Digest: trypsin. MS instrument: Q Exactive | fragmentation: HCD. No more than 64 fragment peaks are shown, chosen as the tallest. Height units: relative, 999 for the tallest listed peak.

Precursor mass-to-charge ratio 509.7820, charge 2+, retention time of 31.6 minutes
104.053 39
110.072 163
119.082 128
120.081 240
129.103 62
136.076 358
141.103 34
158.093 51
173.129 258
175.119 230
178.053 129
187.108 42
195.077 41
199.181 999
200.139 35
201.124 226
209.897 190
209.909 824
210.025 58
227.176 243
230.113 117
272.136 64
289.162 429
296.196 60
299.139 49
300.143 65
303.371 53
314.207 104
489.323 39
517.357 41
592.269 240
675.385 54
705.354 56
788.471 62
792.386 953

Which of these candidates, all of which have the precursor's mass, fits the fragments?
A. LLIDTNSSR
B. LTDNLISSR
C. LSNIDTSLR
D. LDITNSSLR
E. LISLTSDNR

E, namely LISLTSDNR.

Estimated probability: 98%
Peak annotations: y1-NH3 158.09, internal IS-CO 173.13, y1 175.12, a2 199.18, internal IS 201.12, b2 227.18, y2-NH3 272.14, y2 289.16, b3-H2O 296.20, b3 314.21, y5 592.27, y6 705.35, y7 792.39